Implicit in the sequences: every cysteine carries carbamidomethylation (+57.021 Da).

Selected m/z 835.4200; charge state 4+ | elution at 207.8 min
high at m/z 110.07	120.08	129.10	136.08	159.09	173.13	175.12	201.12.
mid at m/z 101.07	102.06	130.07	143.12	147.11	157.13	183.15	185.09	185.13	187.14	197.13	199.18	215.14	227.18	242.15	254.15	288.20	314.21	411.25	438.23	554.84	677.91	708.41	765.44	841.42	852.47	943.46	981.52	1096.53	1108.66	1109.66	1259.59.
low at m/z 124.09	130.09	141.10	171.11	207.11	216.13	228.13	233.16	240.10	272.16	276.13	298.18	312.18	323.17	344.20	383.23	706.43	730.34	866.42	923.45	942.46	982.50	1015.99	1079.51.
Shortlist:
* SILASLSTFQQMWISKQEYDESGPSIVHR picked at isotope +1 | fairly confident
Modifications: none
Molecular formula: C148H229N39O47S
Calculated monoisotopic mass: 3336.6449 Da
Share of listed intensity explained: 63%
Measured neutral mass: 3337.651 Da (M+1 peak)
Fragment ions:
  101.07 imm. Q
  102.06 imm. E
  110.07 imm. H
  120.08 imm. F
  136.08 imm. Y
  157.13 int(LA-CO)
  159.09 imm. W
  173.13 a2+
  175.12 y1+
  185.09 int(PS)
  185.13 int(LA)
  199.18 int(IL-CO)
  201.12 b2+
  216.13 int(SK)
  227.18 int(IL)
  254.15 int(LAS-H2O)
  272.16 int(LAS)
  276.13 int(FQ)
  298.18 int(PSI)
  312.18 y2+
  314.21 b3+
  344.20 int(SKQ)
  383.23 y7++
  411.25 y3+
  708.41 y6+
  765.44 y7+
  852.47 y8+
  866.42 y15++
  981.52 y9+
  1015.99 y17++
  1079.51 y10-NH3+
  1096.53 y10+
  1259.59 y11+

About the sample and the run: Organism(s): Homo sapiens. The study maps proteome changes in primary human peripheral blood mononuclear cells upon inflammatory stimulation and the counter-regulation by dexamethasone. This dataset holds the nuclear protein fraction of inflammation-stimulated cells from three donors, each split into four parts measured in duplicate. Experimental condition: material: peripheral blood mononuclear cells; treatment: inflammatory stimulation; extract: nuclear proteins; method: Q Exactive LC-MS/MS. Acquired with HCD fragmentation.